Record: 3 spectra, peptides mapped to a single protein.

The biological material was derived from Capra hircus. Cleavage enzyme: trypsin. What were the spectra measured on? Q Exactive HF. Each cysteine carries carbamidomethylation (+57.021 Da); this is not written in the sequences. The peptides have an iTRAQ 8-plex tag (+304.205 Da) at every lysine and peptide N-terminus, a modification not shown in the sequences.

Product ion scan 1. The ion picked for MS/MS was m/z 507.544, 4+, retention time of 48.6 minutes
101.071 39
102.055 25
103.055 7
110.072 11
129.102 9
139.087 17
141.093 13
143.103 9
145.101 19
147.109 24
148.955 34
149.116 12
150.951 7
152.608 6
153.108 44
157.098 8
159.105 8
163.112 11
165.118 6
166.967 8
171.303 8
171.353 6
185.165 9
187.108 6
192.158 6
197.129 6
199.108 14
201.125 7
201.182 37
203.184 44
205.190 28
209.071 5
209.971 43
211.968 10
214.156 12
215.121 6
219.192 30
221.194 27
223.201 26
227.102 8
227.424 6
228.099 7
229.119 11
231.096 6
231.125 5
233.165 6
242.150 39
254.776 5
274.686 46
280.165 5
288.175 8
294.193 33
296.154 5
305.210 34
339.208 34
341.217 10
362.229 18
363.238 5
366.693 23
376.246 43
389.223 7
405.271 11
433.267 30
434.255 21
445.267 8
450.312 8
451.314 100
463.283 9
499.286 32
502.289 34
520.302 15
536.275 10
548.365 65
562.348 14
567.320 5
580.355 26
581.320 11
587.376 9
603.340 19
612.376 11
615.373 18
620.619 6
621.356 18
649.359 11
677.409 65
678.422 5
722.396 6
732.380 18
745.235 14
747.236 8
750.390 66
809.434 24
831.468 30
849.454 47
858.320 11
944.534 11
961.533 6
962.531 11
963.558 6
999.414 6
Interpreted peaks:
  451.314 y1
  580.355 y2
  677.409 y3
  339.208 y3++
  376.246 b1
  463.283 b2
  520.302 b3
  621.356 b4
  750.390 b5
  849.454 b6
  962.531 b7
  562.348 y2-H2O
  445.267 b2-H2O
  502.289 b3-H2O
  603.340 b4-H2O
  732.380 b5-H2O
  944.534 b7-H2O
  722.396 a5
  341.217 internal VIQ
  101.071 imm. Q
  102.055 imm. E
  305.210 tag ion
Best candidate: ASGTEVIQLFPEK
How sure: 0.99

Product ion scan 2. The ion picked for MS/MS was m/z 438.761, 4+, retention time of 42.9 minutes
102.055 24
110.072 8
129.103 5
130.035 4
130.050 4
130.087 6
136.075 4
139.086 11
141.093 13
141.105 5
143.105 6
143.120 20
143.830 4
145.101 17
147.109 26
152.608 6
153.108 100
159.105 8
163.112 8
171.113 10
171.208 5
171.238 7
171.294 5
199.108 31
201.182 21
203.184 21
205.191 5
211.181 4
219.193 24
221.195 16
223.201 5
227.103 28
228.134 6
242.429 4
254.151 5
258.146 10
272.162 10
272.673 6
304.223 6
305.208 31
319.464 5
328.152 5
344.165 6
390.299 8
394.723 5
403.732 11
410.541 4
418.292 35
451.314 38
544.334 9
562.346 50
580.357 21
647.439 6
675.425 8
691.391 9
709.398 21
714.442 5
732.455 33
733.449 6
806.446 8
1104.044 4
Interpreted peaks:
  451.314 y1
  580.357 y2
  709.398 y3
  806.446 y4
  403.732 y4++
  418.292 b1
  562.346 b3
  675.425 b4
  732.455 b5
  691.391 y3-H2O
  394.723 y4-H2O++
  544.334 b3-H2O
  714.442 b5-H2O
  390.299 a1
  228.134 internal GLG
  102.055 imm. E
  305.208 tag ion
Best candidate: ISGLGLTPEEK
How sure: 0.99

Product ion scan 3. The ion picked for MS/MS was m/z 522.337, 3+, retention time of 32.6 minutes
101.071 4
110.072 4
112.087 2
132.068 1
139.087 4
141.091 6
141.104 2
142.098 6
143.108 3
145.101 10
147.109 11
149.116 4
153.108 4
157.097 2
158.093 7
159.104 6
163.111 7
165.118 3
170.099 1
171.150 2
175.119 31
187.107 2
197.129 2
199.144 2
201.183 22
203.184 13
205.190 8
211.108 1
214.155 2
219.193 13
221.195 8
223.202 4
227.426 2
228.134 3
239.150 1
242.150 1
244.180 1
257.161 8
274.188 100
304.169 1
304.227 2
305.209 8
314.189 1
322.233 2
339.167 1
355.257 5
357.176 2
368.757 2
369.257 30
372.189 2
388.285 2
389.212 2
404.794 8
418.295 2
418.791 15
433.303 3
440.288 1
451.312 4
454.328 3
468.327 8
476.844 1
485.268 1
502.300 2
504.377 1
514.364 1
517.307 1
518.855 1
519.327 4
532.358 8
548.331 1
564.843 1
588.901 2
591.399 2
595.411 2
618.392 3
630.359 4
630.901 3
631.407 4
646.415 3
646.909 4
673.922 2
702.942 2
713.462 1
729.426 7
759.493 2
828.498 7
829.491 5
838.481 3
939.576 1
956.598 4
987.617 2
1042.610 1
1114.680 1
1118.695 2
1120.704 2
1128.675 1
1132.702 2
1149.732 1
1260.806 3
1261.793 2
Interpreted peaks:
  175.119 y1
  274.188 y2
  389.212 y3
  502.300 y4
  630.359 y5
  729.426 y6
  828.498 y7
  369.257 b1++
  418.791 b2++
  468.327 b3++
  532.358 b4++
  588.901 b5++
  646.415 b6++
  158.093 y1-NH3
  257.161 y2-NH3
  372.189 y3-NH3
  485.268 y4-NH3
  171.150 internal VV-CO
  199.144 internal VV
  214.155 internal QL-CO
  228.134 internal VQ
  242.150 internal QL
  357.176 internal QLD
  440.288 internal VVQL
  101.071 imm. Q
  112.087 imm. R-NH3
Best candidate: KVVQLDVR
How sure: 0.99

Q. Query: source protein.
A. Apoptosis-inducing factor 1, mitochondrial (AIFM1, A0A452DJR5).

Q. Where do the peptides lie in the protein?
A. ISGLGLTPEEK (99-109), KVVQLDVR (232-239), ASGTEVIQLFPEK (325-337).

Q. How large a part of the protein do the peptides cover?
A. 5% of the protein: 32 of 613 residues.